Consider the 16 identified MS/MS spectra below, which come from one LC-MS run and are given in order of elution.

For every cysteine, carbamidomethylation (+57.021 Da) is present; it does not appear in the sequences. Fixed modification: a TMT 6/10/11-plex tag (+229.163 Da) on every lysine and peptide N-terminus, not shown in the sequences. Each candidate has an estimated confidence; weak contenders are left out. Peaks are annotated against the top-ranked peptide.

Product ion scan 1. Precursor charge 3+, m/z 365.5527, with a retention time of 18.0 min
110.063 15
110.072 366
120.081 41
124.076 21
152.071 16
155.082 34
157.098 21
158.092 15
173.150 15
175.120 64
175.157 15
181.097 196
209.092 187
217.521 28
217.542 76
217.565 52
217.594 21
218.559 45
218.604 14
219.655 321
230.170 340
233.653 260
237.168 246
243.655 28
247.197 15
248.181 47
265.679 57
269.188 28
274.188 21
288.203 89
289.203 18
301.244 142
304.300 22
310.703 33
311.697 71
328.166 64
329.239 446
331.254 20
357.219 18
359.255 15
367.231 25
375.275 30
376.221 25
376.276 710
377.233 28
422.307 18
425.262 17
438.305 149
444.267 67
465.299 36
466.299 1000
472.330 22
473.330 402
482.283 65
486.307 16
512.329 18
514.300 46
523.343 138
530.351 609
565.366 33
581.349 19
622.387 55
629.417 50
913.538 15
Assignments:
175.120	y1 +R
288.203	y2 +L
425.262	y3 +H
482.283	y4 +G
581.349	y5 +V
377.233	b1 +F
514.300	b2 +H
158.092	y1-NH3
486.307	a2
110.072	immonium H
120.081	immonium F
230.170	whole tag
Putative peptide: FHVGHLR
Match confidence: fairly confident
PTMs: only the fixed ones
Matched intensity: 15%
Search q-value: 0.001
Species: Rattus norvegicus
Precursor neutral mass: 1093.636 Da

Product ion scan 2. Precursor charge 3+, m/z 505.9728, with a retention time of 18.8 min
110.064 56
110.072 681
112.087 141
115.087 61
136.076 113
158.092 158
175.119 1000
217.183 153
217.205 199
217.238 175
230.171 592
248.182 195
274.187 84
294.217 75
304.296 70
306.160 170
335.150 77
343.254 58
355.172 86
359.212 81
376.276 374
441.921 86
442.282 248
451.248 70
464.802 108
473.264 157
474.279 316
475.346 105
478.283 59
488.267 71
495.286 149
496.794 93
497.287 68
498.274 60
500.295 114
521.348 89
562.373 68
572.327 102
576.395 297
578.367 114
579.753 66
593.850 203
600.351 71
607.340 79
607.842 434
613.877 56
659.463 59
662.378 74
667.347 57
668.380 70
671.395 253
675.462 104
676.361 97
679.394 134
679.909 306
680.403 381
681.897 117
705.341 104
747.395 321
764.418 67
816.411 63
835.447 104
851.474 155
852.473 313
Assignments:
175.119	y1 +R
816.411	y7
294.217	b1 2+ +K
464.802	b4 2+ +LNN
521.348	b5 2+ +L
578.367	b6 2+ +N
613.877	b7 2+ +A
671.395	b8 2+ +D
158.092	y1-NH3
500.295	precursor-NH3 3+
112.087	immonium R-NH3
230.171	whole tag
Putative peptide: KLNNLNADR
Match confidence: confident
PTMs: only the fixed ones
Matched intensity: 26%
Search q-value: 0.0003
Precursor neutral mass: 1514.897 Da

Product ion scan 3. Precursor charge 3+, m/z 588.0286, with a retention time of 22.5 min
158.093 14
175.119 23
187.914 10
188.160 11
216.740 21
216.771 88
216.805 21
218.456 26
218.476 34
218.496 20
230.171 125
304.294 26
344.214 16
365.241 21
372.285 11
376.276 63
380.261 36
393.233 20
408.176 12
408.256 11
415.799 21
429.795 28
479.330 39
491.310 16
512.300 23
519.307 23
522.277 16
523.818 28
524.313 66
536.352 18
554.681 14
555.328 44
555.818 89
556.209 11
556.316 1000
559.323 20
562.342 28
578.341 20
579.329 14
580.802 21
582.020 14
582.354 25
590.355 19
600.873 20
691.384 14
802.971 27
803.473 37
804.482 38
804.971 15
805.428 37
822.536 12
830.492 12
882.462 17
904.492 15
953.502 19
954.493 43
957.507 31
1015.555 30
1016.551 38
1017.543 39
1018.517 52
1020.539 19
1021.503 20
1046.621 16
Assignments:
376.276	y1 +K
562.342	y3 +AD
691.384	y4 +E
805.428	y5 +N
904.492	y6 +V
380.261	b3 2+ +KAT
429.795	b4 2+ +V
479.330	b5 2+ +V
536.352	b6 2+ +N
600.873	b7 2+ +E
579.329	y9-H2O 2+
582.020	precursor-H2O 3+
582.354	precursor-NH3 3+
230.171	whole tag
Putative peptide: KATVVNEADK
Match confidence: fairly confident
PTMs: only the fixed ones
Matched intensity: 17%
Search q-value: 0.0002
Species: Rattus norvegicus
Precursor neutral mass: 1761.064 Da

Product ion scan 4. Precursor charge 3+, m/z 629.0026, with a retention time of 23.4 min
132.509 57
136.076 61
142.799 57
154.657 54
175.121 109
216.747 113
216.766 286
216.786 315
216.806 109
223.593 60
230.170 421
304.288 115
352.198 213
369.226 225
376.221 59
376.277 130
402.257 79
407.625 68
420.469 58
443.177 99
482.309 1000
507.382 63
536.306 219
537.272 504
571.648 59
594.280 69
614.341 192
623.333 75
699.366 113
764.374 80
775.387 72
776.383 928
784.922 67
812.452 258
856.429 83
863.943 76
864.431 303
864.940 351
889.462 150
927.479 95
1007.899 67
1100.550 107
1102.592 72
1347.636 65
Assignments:
376.277	y1 +K
536.306	y2 +C
699.366	y3 +Y
812.452	y4 +L
927.479	y5 +D
537.272	b8 2+
776.383	y11-NH3 2+
614.341	b4-NH3
623.333	precursor-NH3 3+
443.177	int(PTED)
136.076	immonium Y
230.170	whole tag
Putative peptide: SASRPTEDLYCK
Match confidence: fairly confident
PTMs: only the fixed ones
Matched intensity: 40%
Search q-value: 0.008
Species: Rattus norvegicus
Precursor neutral mass: 1883.986 Da
Another precursor seems to contribute: TAVCDIPPR (2+), giving y1 175.121, y3 369.226, b2 402.257, y4 482.309, y7 856.429, b6 889.462

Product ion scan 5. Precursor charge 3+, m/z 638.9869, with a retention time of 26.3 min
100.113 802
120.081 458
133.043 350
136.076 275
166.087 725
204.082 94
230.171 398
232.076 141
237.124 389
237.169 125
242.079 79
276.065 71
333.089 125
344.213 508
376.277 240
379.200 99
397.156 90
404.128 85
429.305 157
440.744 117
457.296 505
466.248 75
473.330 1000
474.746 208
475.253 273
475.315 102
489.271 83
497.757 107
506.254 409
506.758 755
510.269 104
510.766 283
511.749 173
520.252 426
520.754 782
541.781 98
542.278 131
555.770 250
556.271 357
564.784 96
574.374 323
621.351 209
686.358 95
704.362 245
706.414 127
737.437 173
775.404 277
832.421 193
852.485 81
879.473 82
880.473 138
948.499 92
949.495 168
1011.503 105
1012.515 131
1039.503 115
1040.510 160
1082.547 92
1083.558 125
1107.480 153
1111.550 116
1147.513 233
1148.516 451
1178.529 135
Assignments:
376.277	y1 +K
473.330	y2 +P
237.169	y2 2+
574.374	y3 +T
737.437	y4 +Y
542.278	y7 2+ +CDA
489.271	b2 +CV
704.362	b5 +GGT
775.404	b6 +A
832.421	b7 +G
1107.480	b9 +CD
1178.529	b10 +A
686.358	b5-H2O
333.089	int(GCD)
404.128	int(AGCD)
133.043	immonium C(cam)
136.076	immonium Y
230.171	whole tag
Putative peptide: CVGGTAGCDAYTPK
Match confidence: confident
PTMs: only the fixed ones
Matched intensity: 28%
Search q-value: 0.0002
Species: Rattus norvegicus
Precursor neutral mass: 1913.939 Da

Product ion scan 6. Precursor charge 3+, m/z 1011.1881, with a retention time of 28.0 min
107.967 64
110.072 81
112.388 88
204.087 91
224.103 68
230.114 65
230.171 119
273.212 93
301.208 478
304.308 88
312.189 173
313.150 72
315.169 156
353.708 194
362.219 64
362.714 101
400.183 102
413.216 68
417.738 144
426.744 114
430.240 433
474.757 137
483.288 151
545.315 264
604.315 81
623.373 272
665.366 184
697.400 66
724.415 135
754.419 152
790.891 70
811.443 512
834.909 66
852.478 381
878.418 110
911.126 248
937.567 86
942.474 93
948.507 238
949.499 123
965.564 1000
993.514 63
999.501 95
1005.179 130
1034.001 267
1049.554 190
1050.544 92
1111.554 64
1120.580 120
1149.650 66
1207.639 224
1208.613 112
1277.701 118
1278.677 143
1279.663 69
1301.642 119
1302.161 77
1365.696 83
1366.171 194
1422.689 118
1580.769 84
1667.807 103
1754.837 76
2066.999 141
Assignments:
430.240	y4
697.400	y7 +GPL
754.419	y8 +G
811.443	y9 +G
948.507	y10 +H
474.757	y10 2+
1049.554	y11 +T
1120.580	y12 +A
1207.639	y13 +S
604.315	y13 2+
1278.677	y14 +A
1365.696	y15 +S
1422.689	y16 +G
1580.769	y18 +GT
790.891	y18 2+
1667.807	y19 +S
1754.837	y20 +S
2066.999	y24
1034.001	y24 2+
1366.171	y30 2+
301.208	b1 +A
623.373	b4 +PPQ
724.415	b5 +T
852.478	b6 +Q
965.564	b7 +L
1149.650	b9 +PS
1277.701	b11 +GA
1301.642	b27 2+
413.216	y4-NH3
273.212	a1
937.567	a7
1005.179	precursor-H2O 3+
230.114	int(QT)
313.150	int(PSGA)
400.183	int(PSGAS)
665.366	int(PPQTQL)
110.072	immonium H
230.171	whole tag
Putative peptide: APPQTQLPSGASSGTGSASATHGGGPLPGTR
Match confidence: confident
PTMs: only the fixed ones
Matched intensity: 70%
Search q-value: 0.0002
Precursor neutral mass: 3030.542 Da

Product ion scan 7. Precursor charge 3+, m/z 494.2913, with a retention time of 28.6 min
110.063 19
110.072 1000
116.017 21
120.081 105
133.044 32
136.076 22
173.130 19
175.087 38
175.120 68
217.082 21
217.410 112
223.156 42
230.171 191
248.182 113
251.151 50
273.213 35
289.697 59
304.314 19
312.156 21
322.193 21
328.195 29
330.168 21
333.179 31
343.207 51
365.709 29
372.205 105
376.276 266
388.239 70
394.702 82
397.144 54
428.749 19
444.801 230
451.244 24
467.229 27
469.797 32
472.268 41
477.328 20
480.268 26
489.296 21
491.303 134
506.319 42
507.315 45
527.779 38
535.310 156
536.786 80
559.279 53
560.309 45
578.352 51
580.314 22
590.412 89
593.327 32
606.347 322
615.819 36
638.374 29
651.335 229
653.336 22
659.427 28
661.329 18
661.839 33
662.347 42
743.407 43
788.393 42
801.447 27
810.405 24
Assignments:
175.120	y1 +R
638.374	y5
506.319	b2 +YL
322.193	b3 2+ +H
365.709	b4 2+ +S
110.072	immonium H
136.076	immonium Y
230.171	whole tag
Putative peptide: YLHSLNIVHR
Match confidence: fairly confident
PTMs: only the fixed ones
Matched intensity: 29%
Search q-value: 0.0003
Precursor neutral mass: 1479.852 Da
Another precursor seems to contribute: GTFAHLSELHCDK (4+), giving y1 376.276, b2 388.239, y2 491.303, b3 535.310, b4 606.347, y3 651.335, b5 743.407, y4 788.393

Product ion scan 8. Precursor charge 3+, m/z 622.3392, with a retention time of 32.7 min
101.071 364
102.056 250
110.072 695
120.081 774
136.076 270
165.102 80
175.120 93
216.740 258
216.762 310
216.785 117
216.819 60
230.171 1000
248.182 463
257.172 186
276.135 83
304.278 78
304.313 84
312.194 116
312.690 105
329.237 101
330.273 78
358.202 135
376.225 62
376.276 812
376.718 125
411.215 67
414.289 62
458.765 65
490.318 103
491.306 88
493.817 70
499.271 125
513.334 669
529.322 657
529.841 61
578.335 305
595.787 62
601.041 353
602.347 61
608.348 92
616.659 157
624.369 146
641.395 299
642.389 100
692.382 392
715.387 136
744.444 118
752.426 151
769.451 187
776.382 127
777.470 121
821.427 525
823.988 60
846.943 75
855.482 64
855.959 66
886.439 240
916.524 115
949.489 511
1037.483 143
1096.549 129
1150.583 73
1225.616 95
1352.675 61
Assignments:
376.276	y1 +K
513.334	y2 +H
257.172	y2 2+
641.395	y3 +Q
769.451	y4 +Q
916.524	y5 +F
458.765	y5 2+
414.289	b2 +AL
529.322	b3 +D
692.382	b4 +Y
821.427	b5 +E
949.489	b6 +Q
1096.549	b7 +F
1352.675	b9 +QQ
624.369	y3-NH3
312.690	y3-NH3 2+
752.426	y4-NH3
376.718	y4-NH3 2+
616.659	precursor-NH3 3+
276.135	int(QF)
101.071	immonium Q
102.056	immonium E
110.072	immonium H
120.081	immonium F
136.076	immonium Y
230.171	whole tag
Putative peptide: ALDYEQFQQHK
Match confidence: confident
PTMs: only the fixed ones
Matched intensity: 64%
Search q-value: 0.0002
Species: Rattus norvegicus
Precursor neutral mass: 1863.996 Da

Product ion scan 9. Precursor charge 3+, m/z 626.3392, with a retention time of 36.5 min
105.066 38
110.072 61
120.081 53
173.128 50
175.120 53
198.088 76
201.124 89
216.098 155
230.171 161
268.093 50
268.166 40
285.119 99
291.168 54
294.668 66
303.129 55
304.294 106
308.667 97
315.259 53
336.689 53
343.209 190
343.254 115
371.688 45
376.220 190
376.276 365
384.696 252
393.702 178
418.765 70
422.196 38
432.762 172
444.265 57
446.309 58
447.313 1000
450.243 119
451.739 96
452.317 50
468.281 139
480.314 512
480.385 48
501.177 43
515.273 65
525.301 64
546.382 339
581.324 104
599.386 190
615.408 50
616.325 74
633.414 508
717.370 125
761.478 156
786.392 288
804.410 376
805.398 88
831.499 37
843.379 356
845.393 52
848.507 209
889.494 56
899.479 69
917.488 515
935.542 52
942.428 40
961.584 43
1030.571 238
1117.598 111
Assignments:
175.120	y1 +R
343.209	y3 +PA
843.379	y7
422.196	y7 2+
717.370	y13 2+
444.265	b2 +DV
581.324	b3 +H
291.168	b3 2+
376.220	b5 2+ +LG
432.762	b6 2+ +L
935.542	b7 +A
468.281	b7 2+
110.072	immonium H
230.171	whole tag
Putative peptide: DVHLGLAVPCQDPAR
Match confidence: confident
PTMs: only the fixed ones
Matched intensity: 19%
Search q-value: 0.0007
Species: Rattus norvegicus
Precursor neutral mass: 1875.996 Da
Another precursor seems to contribute: GNNTTSLLSQSVAK (3+), giving y1 376.276, y2 447.313, y3 546.382, b4 616.325, y4 633.414, y5 761.478, b6 804.410, y6 848.507, b7 917.488, y7 961.584, b8 1030.571

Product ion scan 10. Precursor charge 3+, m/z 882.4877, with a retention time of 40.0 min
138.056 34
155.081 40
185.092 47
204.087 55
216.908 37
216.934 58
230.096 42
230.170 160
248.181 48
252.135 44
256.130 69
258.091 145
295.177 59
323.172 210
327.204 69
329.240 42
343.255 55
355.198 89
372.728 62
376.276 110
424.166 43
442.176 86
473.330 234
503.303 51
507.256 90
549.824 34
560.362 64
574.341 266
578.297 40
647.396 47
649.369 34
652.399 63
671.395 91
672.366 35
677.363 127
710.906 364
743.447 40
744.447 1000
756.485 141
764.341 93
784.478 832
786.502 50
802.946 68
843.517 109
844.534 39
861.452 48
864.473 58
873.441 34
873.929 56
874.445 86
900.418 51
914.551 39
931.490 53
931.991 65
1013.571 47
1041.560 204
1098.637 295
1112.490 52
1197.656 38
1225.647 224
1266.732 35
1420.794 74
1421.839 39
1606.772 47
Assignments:
376.276	y1 +K
473.330	y2 +P
560.362	y3 +S
647.396	y4 +S
744.447	y5 +P
372.728	y5 2+
843.517	y6 +V
914.551	y7 +A
1098.637	y9 +PS
549.824	y9 2+
1266.732	y11 +PA
1420.794	y13 +PG
710.906	y13 2+
802.946	y15 2+ +PS
931.490	y17 2+ +PC
329.240	b1 +V
503.303	b3 +SS
574.341	b4 +A
671.395	b5 +P
784.478	b6 +I
1041.560	b8 +PC
1225.647	b10 +PS
874.445	y16-NH3 2+
756.485	a6
1013.571	a8
1197.656	a10
155.081	int(PG)
185.092	int(PS)
230.096	int(PC-CO)
252.135	int(PGP)
256.130	int(SAP)
258.091	int(PC)
323.172	int(PGPA)
355.198	int(PSAV)
442.176	int(PCPS)
507.256	int(PSPGPA)
230.170	whole tag
931.991	y17 2+ M+1
Putative peptide: VSSAPIPCPSPGPAPSAVPSSPK
Match confidence: confident
PTMs: only the fixed ones
Matched intensity: 81%
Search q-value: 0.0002
Species: Rattus norvegicus
Precursor neutral mass: 2644.441 Da

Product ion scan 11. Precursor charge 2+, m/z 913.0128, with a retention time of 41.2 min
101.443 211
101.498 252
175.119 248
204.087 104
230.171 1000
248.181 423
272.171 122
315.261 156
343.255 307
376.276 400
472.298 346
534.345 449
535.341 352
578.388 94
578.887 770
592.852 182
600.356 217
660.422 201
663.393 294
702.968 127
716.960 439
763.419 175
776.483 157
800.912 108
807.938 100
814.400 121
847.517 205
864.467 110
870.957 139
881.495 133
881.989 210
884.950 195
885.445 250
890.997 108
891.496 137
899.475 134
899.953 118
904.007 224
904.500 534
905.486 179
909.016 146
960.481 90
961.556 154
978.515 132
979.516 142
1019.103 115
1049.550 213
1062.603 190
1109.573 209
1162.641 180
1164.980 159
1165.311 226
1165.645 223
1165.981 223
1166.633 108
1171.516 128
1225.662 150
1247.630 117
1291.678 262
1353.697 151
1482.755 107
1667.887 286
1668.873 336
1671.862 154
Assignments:
376.276	y1 +K
534.345	y3 +GT
663.393	y4 +E
776.483	y5 +I
847.517	y6 +A
961.556	y7 +N
1062.603	y8 +T
1225.662	y9 +Y
1482.755	y11 +EQ
343.255	b1 +L
472.298	b2 +E
600.356	b3 +Q
763.419	b4 +Y
864.467	b5 +T
978.515	b6 +N
1049.550	b7 +A
1162.641	b8 +I
1291.678	b9 +E
315.261	a1
904.007	precursor-H2O 2+
904.500	precursor-NH3 2+
230.171	whole tag
979.516	b6 M+1
Putative peptide: LEQYTNAIEGTK
Match confidence: confident
PTMs: only the fixed ones
Matched intensity: 43%
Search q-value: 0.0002
Species: Rattus norvegicus
Precursor neutral mass: 1824.011 Da

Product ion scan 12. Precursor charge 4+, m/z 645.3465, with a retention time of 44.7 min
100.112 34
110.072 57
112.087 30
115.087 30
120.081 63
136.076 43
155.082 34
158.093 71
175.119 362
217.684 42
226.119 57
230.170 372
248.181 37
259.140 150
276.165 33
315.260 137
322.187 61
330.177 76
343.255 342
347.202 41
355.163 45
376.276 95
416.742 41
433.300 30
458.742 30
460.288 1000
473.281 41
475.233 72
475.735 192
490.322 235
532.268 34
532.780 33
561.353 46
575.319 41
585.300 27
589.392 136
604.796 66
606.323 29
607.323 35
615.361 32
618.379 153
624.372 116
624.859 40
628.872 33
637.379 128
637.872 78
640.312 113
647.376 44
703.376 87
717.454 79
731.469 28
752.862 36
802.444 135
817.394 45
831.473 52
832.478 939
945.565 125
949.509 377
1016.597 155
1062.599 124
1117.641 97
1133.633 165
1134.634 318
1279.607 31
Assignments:
376.276	y1 +K
561.353	y3 +AN
618.379	y4 +G
731.469	y5 +L
343.255	b1 +L
490.322	b2 +F
458.742	b6 2+
604.796	b8 2+ +YE
1279.607	b9 +A
640.312	b9 2+
752.862	b11 2+ +PQ
817.394	b12 2+ +E
315.260	a1
110.072	immonium H
120.081	immonium F
136.076	immonium Y
230.170	whole tag
Putative peptide: LFSSHDYEAPQEITLGANK
Match confidence: confident
PTMs: only the fixed ones
Matched intensity: 24%
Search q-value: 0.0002
Species: Rattus norvegicus
Precursor neutral mass: 2577.357 Da

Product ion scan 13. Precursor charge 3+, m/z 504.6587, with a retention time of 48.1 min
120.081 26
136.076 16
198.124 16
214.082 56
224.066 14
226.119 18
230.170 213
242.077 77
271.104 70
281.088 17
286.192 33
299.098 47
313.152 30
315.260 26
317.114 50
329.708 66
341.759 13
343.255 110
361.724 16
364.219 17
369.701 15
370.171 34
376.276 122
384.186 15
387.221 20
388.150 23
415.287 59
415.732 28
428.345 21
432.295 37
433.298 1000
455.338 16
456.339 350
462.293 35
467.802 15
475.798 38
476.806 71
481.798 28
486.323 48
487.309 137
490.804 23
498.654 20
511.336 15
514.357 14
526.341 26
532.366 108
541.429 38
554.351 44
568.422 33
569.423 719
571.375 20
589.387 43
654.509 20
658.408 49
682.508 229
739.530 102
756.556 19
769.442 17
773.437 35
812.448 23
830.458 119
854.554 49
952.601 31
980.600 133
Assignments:
773.437	y7
387.221	y7 2+
830.458	y8 +G
415.732	y8 2+
343.255	b1 +I
456.339	b2 +L
569.423	b3 +L
682.508	b4 +L
739.530	b5 +G
315.260	a1
428.345	a2
541.429	a3
654.509	a4
498.654	precursor-H2O 3+
230.170	whole tag
Putative peptide: ILLLGALGLPM[Oxidation]R
Match confidence: fairly confident
PTMs: oxidation on M11
Matched intensity: 41%
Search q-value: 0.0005
Precursor neutral mass: 1510.954 Da

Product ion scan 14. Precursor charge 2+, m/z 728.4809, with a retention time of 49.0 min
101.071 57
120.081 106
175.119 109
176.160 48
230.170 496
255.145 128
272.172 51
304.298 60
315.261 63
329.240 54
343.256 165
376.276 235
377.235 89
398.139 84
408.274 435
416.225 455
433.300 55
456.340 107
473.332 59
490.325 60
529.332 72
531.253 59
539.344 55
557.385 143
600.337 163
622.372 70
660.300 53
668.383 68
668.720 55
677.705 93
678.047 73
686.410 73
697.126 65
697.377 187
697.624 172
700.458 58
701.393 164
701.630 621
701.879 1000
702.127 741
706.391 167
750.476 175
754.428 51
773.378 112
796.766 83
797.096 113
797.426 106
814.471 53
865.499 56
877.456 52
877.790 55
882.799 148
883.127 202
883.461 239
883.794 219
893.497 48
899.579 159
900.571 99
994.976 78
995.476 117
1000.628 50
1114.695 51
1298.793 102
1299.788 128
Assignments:
376.276	y1 +K
899.579	y6
1000.628	y7 +T
343.256	b1 +L
456.340	b2 +L
557.385	b3 +T
315.261	a1
230.170	whole tag
Putative peptide: LLTPLEIAK
Match confidence: fairly confident
PTMs: only the fixed ones
Matched intensity: 15%
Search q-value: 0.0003
Species: Rattus norvegicus
Precursor neutral mass: 1454.947 Da

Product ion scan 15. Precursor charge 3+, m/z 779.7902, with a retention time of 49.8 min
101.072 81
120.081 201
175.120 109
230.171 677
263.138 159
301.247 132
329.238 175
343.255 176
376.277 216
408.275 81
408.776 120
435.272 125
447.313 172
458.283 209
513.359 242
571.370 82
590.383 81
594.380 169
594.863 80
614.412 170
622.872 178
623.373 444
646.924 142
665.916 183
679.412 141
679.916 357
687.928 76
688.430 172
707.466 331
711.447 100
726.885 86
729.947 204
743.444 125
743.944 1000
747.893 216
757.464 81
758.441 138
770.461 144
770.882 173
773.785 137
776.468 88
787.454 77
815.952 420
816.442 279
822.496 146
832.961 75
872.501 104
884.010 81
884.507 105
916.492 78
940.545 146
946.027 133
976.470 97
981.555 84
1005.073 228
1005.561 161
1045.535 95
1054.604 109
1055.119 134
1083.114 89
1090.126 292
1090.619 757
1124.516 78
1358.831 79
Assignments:
376.277	y1 +K
447.313	y2 +A
594.380	y3 +F
707.466	y4 +L
822.496	y5 +D
590.383	y6 2+ +K
646.924	y7 2+ +L
711.447	y8 2+ +E
884.010	y11 2+ +SEE
940.545	y12 2+ +L
1005.073	y13 2+ +E
329.238	b1 +V
458.283	b2 +E
571.370	b3 +L
787.454	b5 +SE
916.492	b6 +E
1045.535	b7 +E
758.441	b9 2+ +LK
815.952	b10 2+ +D
872.501	b11 2+ +L
946.027	b12 2+ +F
981.555	b13 2+ +A
301.247	a1
773.785	precursor-H2O 3+
120.081	immonium F
230.171	whole tag
884.507	y11 2+ M+1
Putative peptide: VELSEEELKDLFAK
Match confidence: confident
PTMs: only the fixed ones
Matched intensity: 39%
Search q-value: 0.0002
Precursor neutral mass: 2336.349 Da

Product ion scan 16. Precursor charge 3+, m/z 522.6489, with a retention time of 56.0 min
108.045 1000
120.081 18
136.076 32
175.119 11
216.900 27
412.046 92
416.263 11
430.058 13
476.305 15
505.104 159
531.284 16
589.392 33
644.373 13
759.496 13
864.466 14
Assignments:
175.119	y1 +R
416.263	y3 +QL
531.284	y4 +D
644.373	y5 +L
864.466	y7 +GY
476.305	b2 +FV
589.392	b3 +L
759.496	b5 +LG
120.081	immonium F
136.076	immonium Y
Putative peptide: FVLLGYLDQLR
Match confidence: fairly confident
PTMs: only the fixed ones
Matched intensity: 12%
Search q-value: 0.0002
Species: Rattus norvegicus
Precursor neutral mass: 1564.925 Da

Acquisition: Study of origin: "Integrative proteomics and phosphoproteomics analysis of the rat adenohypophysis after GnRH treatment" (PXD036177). The sample originates from Rattus norvegicus. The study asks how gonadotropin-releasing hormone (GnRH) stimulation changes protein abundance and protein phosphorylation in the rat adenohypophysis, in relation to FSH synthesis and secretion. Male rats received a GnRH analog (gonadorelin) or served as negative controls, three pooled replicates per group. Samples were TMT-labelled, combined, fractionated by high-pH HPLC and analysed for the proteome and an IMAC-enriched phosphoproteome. Digestion protease: trypsin. Spectra from Q Exactive HF, fragmentation method HCD.